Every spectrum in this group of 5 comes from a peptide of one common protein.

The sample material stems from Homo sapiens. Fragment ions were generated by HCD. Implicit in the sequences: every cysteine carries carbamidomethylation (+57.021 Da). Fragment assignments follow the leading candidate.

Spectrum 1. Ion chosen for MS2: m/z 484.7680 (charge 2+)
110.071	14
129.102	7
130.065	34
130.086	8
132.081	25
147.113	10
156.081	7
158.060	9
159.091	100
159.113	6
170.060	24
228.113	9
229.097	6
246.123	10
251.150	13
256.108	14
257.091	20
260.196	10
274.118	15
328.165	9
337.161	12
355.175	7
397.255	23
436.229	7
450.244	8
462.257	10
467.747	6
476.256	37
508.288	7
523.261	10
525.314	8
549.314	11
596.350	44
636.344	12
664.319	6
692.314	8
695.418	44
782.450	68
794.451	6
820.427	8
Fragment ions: {"y(1)": 147.11, "y(2)": 260.20, "y(3)": 397.26, "y(4)": 525.31, "y(5)": 596.35, "y(6)": 695.42, "y(7)": 782.45, "b(2)": 274.12, "b(6)++": 355.18, "y(1)-H2O": 129.10, "y(1)-NH3": 130.09, "y(4)-NH3": 508.29, "b(2)-H2O": 256.11, "b(6)-NH3": 692.31, "a(2)": 246.12, "p-NH3++": 476.26, "int(HL)": 251.15, "int(AQH)": 337.16, "int(VAQH)": 436.23, "int(AQHL)": 450.24, "imm(H)": 110.07, "imm(W)": 159.09}
What it could be:
- WSVAQHLK (firm)

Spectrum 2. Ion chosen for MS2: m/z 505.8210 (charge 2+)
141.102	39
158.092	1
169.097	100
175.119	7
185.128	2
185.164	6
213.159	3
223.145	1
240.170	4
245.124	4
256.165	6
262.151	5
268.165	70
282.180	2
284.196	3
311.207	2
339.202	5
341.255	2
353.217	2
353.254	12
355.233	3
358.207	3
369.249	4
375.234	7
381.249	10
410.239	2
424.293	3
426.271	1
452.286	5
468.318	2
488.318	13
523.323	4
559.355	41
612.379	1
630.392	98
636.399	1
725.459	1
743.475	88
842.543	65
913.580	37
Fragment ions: {"y(1)": 175.12, "y(2)": 262.15, "y(3)": 375.23, "y(4)": 488.32, "y(5)": 559.36, "y(6)": 630.39, "y(7)": 743.48, "y(8)": 842.54, "y(9)": 913.58, "b(2)": 169.10, "b(3)": 268.17, "b(4)": 381.25, "b(5)": 452.29, "b(6)": 523.32, "y(1)-NH3": 158.09, "y(2)-NH3": 245.12, "y(3)-NH3": 358.21, "y(6)-H2O": 612.38, "y(7)-H2O": 725.46, "a(2)": 141.10, "a(3)": 240.17, "a(4)": 353.25, "a(5)": 424.29, "int(IA)": 185.13, "int(VI-CO)": 185.16, "int(VI)": 213.16, "int(IAA)": 256.17, "int(AVI)": 284.20, "int(AVIA)": 355.23, "int(IAAI)": 369.25}
What it could be:
- PAVIAAIISR (firm)

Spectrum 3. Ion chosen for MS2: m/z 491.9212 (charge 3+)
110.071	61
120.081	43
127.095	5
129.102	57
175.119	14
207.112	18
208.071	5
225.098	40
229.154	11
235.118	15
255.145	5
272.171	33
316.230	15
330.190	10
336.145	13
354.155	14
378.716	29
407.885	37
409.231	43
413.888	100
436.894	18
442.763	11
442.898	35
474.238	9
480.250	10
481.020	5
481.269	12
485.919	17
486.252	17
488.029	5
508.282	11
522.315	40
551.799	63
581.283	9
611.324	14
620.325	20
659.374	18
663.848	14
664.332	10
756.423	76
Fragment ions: {"y(1)": 175.12, "y(2)": 272.17, "y(3)": 409.23, "y(4)": 522.32, "y(5)": 659.37, "y(5)++": 330.19, "y(6)": 756.42, "y(6)++": 378.72, "y(7)++": 442.76, "y(8)++": 508.28, "y(9)++": 551.80, "y(10)++": 620.33, "y(10)+++": 413.89, "y(11)++": 663.85, "y(11)+++": 442.90, "y(2)-NH3": 255.15, "y(10)-H2O++": 611.32, "b(3)-H2O": 354.16, "a(2)": 207.11, "p-H2O+++": 485.92, "p-NH3+++": 486.25, "int(SH)": 225.10, "int(PH)": 235.12, "imm(H)": 110.07, "imm(F)": 120.08}
What it could be:
- FSHSMKPHLHPR (firm)

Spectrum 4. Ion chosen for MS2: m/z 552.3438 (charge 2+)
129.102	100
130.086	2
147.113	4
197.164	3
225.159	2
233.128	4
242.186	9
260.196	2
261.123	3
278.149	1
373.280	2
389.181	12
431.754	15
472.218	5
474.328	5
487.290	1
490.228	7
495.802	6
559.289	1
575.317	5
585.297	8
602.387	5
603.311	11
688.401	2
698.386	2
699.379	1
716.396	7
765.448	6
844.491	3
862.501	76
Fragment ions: {"y(1)": 147.11, "y(2)": 260.20, "y(3)": 373.28, "y(4)": 474.33, "y(5)": 602.39, "y(6)": 765.45, "y(7)": 862.50, "y(7)++": 431.75, "y(8)++": 495.80, "b(2)": 242.19, "b(7)": 844.49, "y(1)-H2O": 129.10, "y(1)-NH3": 130.09, "y(8)-NH3++": 487.29, "b(2)-NH3": 225.16, "int(PY-CO)": 233.13, "int(PY)": 261.12, "int(PYQ)": 389.18, "int(PYQT)": 490.23, "int(PYQTL)": 603.31, "int(PYQTLI)": 716.40}
What it could be:
- IKPYQTLIK (firm)

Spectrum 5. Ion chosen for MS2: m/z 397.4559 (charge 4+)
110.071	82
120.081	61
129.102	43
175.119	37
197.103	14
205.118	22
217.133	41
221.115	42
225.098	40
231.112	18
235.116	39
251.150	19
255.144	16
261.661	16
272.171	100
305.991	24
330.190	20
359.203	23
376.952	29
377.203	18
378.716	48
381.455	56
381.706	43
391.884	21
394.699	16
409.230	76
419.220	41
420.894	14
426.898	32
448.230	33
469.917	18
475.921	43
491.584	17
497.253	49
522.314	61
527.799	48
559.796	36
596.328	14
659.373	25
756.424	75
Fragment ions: {"y(1)": 175.12, "y(2)": 272.17, "y(3)": 409.23, "y(3)++": 205.12, "y(4)": 522.31, "y(4)++": 261.66, "y(5)": 659.37, "y(5)++": 330.19, "y(6)": 756.42, "y(6)++": 378.72, "y(9)++": 559.80, "y(10)+++": 419.22, "y(11)+++": 448.23, "y(12)+++": 497.25, "y(2)-NH3": 255.14, "y(9)-CH4SO++": 527.80, "a(2)": 217.13, "p-CH4SO++++": 381.46, "int(SH-CO)": 197.10, "int(SH)": 225.10, "int(PH)": 235.12, "int(HL)": 251.15, "imm(H)": 110.07, "imm(F)": 120.08, "p-CH4SO++++ 13C": 381.71}
What it could be:
- PFSHSM(+15.99)KPHLHPR (firm)

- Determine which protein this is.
  Lysozyme g-like protein 2 (LYG2, Q86SG7).

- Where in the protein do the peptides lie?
  PFSHSMKPHLHPR (22-34), FSHSMKPHLHPR (23-34), IKPYQTLIK (77-85), PAVIAAIISR (95-104), WSVAQHLK (166-173).

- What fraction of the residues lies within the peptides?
  That is 40 of 212 residues, so 19%.